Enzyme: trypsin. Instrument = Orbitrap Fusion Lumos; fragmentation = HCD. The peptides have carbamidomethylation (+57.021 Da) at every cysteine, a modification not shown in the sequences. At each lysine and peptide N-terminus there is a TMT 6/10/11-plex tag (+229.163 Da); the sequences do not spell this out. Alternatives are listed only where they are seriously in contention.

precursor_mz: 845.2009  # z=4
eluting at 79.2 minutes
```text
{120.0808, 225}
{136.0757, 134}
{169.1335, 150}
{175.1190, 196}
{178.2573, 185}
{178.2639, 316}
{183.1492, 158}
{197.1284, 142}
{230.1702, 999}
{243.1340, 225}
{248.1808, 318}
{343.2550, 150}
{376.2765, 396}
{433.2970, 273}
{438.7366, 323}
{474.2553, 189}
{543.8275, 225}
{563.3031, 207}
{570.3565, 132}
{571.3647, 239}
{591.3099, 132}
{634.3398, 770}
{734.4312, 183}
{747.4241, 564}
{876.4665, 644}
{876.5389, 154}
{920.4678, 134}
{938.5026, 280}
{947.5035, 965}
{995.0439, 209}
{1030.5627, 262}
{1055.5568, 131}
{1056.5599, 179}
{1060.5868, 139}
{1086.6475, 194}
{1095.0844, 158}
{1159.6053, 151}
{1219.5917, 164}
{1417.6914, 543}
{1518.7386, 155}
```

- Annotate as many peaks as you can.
  175.1190,y1
591.3099,y5
920.4678,y8
1219.5917,y12
1417.6914,y14
1518.7386,y15
938.5026,y16²⁺
995.0439,y17²⁺
1030.5627,y18²⁺
1095.0844,y19²⁺
1159.6053,y20²⁺
563.3031,b3
634.3398,b4
747.4241,b5
876.4665,b6
947.5035,b7
1060.5868,b8
243.1340,internal-LE
120.0808,immonium F
230.1702,cleaved tag

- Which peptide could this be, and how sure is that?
  GFEALEALEEAIKTPTGGGQSLEELSSR - near certain, 99%